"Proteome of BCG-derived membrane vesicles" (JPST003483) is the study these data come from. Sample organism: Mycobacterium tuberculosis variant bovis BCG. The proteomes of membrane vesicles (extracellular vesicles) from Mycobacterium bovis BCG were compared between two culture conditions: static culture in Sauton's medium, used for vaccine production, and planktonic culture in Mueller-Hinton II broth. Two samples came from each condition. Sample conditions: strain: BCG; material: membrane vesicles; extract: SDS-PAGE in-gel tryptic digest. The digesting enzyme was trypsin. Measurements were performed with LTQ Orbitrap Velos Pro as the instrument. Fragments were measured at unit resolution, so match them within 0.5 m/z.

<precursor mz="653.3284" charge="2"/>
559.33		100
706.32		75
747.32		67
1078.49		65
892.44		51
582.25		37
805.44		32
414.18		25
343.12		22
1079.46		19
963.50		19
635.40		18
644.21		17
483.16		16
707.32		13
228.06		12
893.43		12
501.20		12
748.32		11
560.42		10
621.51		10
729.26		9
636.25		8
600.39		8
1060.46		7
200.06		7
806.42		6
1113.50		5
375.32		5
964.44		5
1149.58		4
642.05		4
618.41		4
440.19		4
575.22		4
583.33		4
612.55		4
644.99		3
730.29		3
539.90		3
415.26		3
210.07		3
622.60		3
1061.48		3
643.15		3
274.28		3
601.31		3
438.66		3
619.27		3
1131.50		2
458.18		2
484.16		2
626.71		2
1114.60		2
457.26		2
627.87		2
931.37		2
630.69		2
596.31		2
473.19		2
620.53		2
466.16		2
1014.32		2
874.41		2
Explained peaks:
200.06 → a2
210.07 → b2-H2O
228.06 → b2
274.28 → y2
343.12 → b3
375.32 → y3
414.18 → b4
415.26 → b4 iso1
473.19 → a5
483.16 → b5-H2O
501.20 → b5
539.90 → y10²⁺
559.33 → y5
560.42 → y5 iso1
575.22 → y11²⁺
582.25 → b6-H2O
583.33 → b6-H2O iso1
600.39 → b6
601.31 → b6 iso1
644.21 → precursor-H2O²⁺
706.32 → y6
707.32 → y6 iso1
729.26 → b7-H2O
730.29 → b7-H2O iso1
747.32 → b7
748.32 → b7 iso1
805.44 → y7
806.42 → y7 iso1
874.41 → y8-H2O
892.44 → y8
893.43 → y8 iso1
931.37 → b9
963.50 → y9
964.44 → y9 iso1
1060.46 → y10-H2O
1078.49 → y10
1079.46 → y10 iso1
1113.50 → b11-H2O
1114.60 → b11-H2O iso1
1149.58 → y11
ID: [+57.0215]-VADASVM[+15.9949]PSTVR (80%) / anything else (20%)
Observed mass: 1304.642 Da